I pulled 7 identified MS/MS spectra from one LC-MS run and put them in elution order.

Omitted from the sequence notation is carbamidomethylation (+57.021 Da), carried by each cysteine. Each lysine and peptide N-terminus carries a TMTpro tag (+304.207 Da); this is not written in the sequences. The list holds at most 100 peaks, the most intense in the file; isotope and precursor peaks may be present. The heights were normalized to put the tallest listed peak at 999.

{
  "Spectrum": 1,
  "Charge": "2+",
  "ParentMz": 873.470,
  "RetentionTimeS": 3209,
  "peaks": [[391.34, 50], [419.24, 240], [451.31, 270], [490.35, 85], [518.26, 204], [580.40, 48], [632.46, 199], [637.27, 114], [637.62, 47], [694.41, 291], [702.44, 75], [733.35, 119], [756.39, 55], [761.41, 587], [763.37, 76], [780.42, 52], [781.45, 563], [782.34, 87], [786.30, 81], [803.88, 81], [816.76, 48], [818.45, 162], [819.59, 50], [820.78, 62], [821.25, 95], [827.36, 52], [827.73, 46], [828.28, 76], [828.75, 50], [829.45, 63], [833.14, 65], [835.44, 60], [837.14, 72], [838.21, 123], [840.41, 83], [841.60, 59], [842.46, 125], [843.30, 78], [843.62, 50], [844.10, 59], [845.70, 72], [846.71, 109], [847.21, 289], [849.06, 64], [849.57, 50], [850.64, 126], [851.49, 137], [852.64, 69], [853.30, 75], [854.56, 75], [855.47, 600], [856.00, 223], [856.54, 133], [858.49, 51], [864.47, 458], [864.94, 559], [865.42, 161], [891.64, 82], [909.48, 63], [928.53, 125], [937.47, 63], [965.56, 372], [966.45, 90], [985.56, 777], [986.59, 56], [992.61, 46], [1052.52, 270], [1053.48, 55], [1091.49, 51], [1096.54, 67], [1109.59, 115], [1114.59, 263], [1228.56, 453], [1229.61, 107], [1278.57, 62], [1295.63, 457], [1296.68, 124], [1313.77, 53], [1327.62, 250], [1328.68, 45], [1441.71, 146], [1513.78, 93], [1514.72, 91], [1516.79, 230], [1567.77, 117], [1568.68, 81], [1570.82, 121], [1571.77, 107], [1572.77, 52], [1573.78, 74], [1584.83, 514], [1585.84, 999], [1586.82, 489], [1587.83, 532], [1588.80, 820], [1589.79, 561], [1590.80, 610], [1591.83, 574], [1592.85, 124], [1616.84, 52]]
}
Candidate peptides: {"NVNEGFSGGEK": 0.99}
Backbone bonds with an ion: 10 of 10
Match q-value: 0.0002
Fragment ions: {"419.24": "b1", "451.31": "y1", "490.35": "a2", "518.26": "b2", "580.40": "y2", "632.46": "b3", "637.27": "y3", "694.41": "y4", "733.35": "a4", "761.41": "b4", "763.37": "y5-H2O", "781.45": "y5", "782.34": "y5 M+1", "818.45": "b5", "819.59": "b5 M+1", "864.94": "p-H2O++", "928.53": "y6", "937.47": "a6", "965.56": "b6", "966.45": "b6 M+1", "985.56": "y7", "986.59": "y7 M+1", "1052.52": "b7", "1053.48": "b7 M+1", "1091.49": "b8-H2O", "1096.54": "y8-H2O", "1109.59": "b8", "1114.59": "y8", "1228.56": "y9", "1229.61": "y9 M+1", "1278.57": "b10-NH3", "1295.63": "b10", "1296.68": "b10 M+1", "1327.62": "y10", "1328.68": "y10 M+1"}

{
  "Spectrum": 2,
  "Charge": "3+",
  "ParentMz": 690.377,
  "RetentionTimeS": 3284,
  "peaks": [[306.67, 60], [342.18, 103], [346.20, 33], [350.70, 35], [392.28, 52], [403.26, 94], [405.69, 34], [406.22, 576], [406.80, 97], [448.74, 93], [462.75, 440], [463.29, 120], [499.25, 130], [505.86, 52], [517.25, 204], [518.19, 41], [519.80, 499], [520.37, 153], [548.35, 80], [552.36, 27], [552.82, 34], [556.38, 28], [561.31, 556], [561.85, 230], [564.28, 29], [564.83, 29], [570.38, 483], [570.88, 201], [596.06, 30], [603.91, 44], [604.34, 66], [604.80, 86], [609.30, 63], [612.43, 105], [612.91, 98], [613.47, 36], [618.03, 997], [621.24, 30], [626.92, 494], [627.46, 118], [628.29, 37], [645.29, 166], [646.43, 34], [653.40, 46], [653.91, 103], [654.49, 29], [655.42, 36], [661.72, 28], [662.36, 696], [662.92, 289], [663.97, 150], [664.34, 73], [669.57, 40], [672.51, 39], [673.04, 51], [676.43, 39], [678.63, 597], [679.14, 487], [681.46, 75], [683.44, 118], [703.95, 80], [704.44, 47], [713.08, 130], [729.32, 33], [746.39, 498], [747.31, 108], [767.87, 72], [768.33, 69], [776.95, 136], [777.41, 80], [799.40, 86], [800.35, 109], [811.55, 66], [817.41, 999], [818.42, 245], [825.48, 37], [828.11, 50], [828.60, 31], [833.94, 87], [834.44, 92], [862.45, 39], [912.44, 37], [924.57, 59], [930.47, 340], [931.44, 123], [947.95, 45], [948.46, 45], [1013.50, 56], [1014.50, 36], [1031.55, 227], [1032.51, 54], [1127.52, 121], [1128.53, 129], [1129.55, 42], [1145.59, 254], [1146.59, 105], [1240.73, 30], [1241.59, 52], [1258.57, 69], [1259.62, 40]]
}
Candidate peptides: {"GHLAQLNTIATQNGGNR": 0.99}
Backbone bonds with an ion: 12 of 16
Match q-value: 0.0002
Fragment ions: {"306.67": "b3++", "342.18": "b4++", "346.20": "y3", "403.26": "y4", "406.22": "b5++", "462.75": "b6++", "499.25": "b2 or y5-H2O", "517.25": "y5", "518.19": "y5 M+1", "519.80": "b7++", "561.31": "b8-H2O++", "570.38": "b8++", "612.43": "b3", "618.03": "b9-H2O++", "626.92": "b9++", "645.29": "y6", "646.43": "y6 M+1", "662.36": "b10++", "683.44": "b4", "703.95": "b11-H2O++", "713.08": "b11++", "746.39": "y7", "747.31": "y7 M+1", "776.95": "b12++ or y15-H2O++", "799.40": "y8-H2O", "800.35": "y8-NH3", "811.55": "b5", "817.41": "y8", "818.42": "y8 M+1", "834.44": "b13++", "862.45": "b14++", "912.44": "y9-H2O", "924.57": "b6", "930.47": "y9", "931.44": "y9 M+1", "1013.50": "y10-H2O", "1031.55": "y10", "1032.51": "y10 M+1", "1128.53": "y11-NH3", "1129.55": "y11-NH3 M+1", "1145.59": "y11", "1146.59": "y11 M+1", "1258.57": "y12", "1259.62": "y12 M+1"}

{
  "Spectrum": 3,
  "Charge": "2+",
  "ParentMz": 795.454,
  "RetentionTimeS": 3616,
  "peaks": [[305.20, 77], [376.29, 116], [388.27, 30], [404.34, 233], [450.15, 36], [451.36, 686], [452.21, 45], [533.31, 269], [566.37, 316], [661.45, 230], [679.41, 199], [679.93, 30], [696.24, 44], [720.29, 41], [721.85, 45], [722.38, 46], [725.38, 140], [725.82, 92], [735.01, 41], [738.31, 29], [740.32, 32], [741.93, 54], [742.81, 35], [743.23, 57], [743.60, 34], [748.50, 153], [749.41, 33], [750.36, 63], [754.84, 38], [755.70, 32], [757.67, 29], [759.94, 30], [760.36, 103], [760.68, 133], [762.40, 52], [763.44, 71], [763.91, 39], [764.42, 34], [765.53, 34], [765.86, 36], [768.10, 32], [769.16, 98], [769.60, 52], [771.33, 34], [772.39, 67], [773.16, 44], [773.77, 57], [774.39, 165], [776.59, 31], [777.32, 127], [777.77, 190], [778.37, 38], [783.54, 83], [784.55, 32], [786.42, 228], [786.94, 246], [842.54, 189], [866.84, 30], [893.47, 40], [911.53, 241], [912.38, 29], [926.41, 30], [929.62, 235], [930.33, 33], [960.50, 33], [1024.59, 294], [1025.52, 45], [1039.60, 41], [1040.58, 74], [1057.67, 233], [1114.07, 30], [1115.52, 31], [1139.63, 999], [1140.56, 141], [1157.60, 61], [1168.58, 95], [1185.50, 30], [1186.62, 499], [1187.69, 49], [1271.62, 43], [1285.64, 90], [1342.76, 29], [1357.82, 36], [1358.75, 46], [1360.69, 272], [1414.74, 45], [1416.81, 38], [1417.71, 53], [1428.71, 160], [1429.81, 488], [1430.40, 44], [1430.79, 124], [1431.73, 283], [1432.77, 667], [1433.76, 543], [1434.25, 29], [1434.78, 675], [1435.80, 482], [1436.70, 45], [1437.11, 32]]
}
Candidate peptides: {"VEQSYIDK": 0.99}
Backbone bonds with an ion: 7 of 7
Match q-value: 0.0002
Fragment ions: {"376.29": "a1", "404.34": "b1", "451.36": "y1", "452.21": "y1 M+1", "533.31": "b2", "566.37": "y2", "661.45": "b3", "679.41": "y3", "748.50": "b4", "749.41": "b4 M+1", "786.42": "p-H2O++", "842.54": "y4", "893.47": "b5-H2O", "911.53": "b5", "912.38": "b5 M+1", "929.62": "y5", "1024.59": "b6", "1025.52": "b6 M+1", "1039.60": "y6-H2O", "1040.58": "y6-NH3", "1057.67": "y6", "1139.63": "b7", "1140.56": "b7 M+1", "1168.58": "y7-H2O", "1186.62": "y7", "1187.69": "y7 M+1"}

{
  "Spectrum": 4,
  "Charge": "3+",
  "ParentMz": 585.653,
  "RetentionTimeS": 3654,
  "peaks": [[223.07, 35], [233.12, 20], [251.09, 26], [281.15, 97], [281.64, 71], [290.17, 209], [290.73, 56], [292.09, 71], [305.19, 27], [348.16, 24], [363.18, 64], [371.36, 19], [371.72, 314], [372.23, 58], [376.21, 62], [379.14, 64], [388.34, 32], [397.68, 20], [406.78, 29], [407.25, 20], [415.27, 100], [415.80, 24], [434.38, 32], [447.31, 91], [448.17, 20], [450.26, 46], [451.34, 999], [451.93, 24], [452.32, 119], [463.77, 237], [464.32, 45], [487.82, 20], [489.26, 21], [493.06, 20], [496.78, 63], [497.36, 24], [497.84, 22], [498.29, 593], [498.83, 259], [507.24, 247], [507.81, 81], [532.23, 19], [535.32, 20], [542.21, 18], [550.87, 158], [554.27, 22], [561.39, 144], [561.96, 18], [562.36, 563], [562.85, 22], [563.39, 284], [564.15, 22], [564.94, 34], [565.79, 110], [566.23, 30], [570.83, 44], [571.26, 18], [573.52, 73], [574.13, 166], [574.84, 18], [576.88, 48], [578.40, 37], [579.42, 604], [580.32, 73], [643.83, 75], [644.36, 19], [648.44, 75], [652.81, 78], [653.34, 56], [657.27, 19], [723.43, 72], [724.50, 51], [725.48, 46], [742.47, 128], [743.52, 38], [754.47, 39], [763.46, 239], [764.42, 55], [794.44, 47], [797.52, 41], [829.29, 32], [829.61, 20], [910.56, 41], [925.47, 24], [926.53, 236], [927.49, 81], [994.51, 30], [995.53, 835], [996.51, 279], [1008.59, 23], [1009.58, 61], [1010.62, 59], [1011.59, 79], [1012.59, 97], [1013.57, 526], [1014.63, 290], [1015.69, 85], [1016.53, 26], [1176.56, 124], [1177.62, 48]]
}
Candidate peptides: {"ETLDYSYQK": 0.99}
Backbone bonds with an ion: 7 of 8
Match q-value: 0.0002
Fragment ions: {"290.17": "y2++", "371.72": "y3++", "415.27": "y4++", "451.34": "y1", "463.77": "b5++", "496.78": "y5++", "498.29": "b6-H2O++", "507.24": "b6++ or a2", "535.32": "b2", "561.39": "y2-H2O", "562.36": "y2-NH3", "579.42": "y2", "580.32": "y2 M+1", "648.44": "b3", "742.47": "y3", "743.52": "y3 M+1", "763.46": "b4", "764.42": "b4 M+1", "829.61": "y4", "926.53": "b5", "927.49": "b5 M+1", "995.53": "b6-H2O", "996.51": "b6-H2O M+1", "1013.57": "b6", "1014.63": "b6 M+1", "1176.56": "b7", "1177.62": "b7 M+1"}

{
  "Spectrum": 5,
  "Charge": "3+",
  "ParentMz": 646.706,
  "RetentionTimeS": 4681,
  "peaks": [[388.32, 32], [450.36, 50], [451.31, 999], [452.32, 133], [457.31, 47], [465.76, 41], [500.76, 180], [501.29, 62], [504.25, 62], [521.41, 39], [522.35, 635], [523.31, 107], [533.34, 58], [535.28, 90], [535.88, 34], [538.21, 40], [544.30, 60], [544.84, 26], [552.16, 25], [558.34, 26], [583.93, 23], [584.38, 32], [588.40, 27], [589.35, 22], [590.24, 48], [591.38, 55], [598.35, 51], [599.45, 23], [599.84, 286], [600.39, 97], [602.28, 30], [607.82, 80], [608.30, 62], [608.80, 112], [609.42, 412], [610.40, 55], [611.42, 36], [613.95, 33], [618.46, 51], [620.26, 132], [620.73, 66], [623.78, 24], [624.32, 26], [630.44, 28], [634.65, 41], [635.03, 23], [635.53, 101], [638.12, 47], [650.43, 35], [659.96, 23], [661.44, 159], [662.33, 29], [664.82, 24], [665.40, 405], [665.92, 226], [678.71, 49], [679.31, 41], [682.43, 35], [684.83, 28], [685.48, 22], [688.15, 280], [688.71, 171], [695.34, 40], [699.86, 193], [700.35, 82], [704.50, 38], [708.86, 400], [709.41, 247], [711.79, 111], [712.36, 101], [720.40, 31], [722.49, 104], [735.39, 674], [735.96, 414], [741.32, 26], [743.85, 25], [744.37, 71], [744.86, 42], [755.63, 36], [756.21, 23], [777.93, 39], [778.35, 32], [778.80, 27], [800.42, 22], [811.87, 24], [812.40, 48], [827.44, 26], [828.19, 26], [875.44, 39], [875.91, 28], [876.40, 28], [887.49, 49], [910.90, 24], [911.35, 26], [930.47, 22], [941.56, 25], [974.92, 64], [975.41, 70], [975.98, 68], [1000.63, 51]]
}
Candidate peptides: {"AADVPELSELSAK": 0.99}
Backbone bonds with an ion: 7 of 12
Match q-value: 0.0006
Fragment ions: {"451.31": "y1", "452.32": "y1 M+1", "500.76": "b7++", "522.35": "y2", "523.31": "y2 M+1", "535.28": "b8-H2O++", "599.84": "b9-H2O++", "608.80": "b9++", "609.42": "y3", "610.40": "y3 M+1", "661.44": "b4", "662.33": "b4 M+1", "665.40": "b10++", "699.86": "b11-H2O++", "708.86": "b11++", "722.49": "y4", "735.39": "b12-H2O++", "887.49": "b6", "1000.63": "b7"}

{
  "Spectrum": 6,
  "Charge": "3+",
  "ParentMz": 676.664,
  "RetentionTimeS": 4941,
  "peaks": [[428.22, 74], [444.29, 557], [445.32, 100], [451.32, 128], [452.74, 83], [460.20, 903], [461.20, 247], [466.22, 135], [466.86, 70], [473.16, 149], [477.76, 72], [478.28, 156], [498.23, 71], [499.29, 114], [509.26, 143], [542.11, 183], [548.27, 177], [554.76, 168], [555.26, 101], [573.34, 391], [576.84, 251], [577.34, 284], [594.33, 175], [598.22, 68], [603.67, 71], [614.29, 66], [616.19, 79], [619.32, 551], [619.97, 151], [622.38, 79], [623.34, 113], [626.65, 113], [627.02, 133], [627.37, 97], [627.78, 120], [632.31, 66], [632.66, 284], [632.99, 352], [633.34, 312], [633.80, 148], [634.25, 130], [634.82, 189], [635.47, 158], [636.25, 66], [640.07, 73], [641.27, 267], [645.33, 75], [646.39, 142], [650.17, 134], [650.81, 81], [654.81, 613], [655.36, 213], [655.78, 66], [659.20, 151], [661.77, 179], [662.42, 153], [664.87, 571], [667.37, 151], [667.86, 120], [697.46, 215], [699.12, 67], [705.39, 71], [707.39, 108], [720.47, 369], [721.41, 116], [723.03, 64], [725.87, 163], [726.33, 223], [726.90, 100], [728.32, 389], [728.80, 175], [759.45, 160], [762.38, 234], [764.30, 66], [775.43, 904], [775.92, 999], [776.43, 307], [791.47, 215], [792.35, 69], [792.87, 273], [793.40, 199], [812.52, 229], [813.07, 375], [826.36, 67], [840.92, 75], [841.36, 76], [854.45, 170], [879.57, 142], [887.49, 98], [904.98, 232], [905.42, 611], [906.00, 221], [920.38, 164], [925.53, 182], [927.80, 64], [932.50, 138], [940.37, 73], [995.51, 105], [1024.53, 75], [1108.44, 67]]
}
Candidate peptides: {"SWGEACLEAFEPATR": 0.90}
Backbone bonds with an ion: 9 of 14
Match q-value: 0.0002
Fragment ions: {"444.29": "y4", "445.32": "y4 M+1", "554.76": "b7++", "573.34": "y5", "619.32": "b8++", "632.99": "y11++", "635.47": "b3", "654.81": "b9++", "697.46": "y12++", "720.47": "y6", "721.41": "y6 M+1", "725.87": "y13++", "728.32": "b10++", "764.30": "b4", "791.47": "y7", "792.35": "y7 M+1", "792.87": "b11++", "920.38": "y8", "995.51": "b6", "1108.44": "b7"}

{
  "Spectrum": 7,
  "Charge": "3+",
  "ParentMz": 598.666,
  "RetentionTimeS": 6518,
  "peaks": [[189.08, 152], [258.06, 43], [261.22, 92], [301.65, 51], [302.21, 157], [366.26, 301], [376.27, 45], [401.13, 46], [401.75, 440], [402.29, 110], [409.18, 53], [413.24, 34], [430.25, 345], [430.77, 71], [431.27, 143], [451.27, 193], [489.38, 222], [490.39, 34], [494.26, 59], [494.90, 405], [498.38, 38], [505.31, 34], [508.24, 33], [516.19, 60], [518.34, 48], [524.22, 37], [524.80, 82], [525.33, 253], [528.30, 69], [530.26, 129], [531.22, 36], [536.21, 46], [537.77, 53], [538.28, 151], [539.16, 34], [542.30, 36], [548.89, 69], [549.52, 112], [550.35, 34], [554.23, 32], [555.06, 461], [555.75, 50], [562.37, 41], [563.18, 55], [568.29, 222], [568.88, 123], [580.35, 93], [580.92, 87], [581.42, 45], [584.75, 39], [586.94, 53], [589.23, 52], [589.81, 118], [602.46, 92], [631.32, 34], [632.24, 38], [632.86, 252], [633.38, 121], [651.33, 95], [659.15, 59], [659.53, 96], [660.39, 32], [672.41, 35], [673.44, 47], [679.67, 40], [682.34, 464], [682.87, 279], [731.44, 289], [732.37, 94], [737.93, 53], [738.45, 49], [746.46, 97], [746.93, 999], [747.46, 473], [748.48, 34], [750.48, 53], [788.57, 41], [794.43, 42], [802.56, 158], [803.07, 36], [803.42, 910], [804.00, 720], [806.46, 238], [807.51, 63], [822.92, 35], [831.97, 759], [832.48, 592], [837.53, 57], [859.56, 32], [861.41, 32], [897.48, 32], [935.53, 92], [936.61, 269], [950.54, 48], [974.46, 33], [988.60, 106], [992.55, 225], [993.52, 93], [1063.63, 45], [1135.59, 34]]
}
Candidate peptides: {"AILEAGEFEVELGL": 0.90}
Backbone bonds with an ion: 13 of 13
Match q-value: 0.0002
Fragment ions: {"189.08": "y2", "302.21": "y3", "366.26": "b4++", "376.27": "b1", "401.75": "b5++", "413.24": "y4-H2O", "430.25": "b6++", "431.27": "y4", "489.38": "b2", "490.39": "b2 M+1", "494.90": "b7++", "530.26": "y5", "531.22": "y5 M+1", "568.29": "b8++", "602.46": "b3", "632.86": "b9++", "659.53": "y6", "660.39": "y6 M+1", "682.34": "b10++", "731.44": "b4", "732.37": "b4 M+1", "746.93": "b11++", "802.56": "b5", "803.42": "b12++", "806.46": "y7", "807.51": "y7 M+1", "831.97": "b13++", "859.56": "b6", "935.53": "y8", "988.60": "b7", "992.55": "y9", "993.52": "y9 M+1", "1063.63": "y10", "1135.59": "b8"}

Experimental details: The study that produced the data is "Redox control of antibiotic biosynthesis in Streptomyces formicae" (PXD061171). Source organism: Streptomyces formicae. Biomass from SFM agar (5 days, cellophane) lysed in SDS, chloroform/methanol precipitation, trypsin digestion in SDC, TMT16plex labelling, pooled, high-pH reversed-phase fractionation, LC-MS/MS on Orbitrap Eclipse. Sample details: material: whole-cell biomass; medium: SFM agar; time: 5 days growth. The protease here was trypsin. Run on Orbitrap Eclipse, fragmented with CID. The fragment scans are low resolution (about ±0.5 m/z).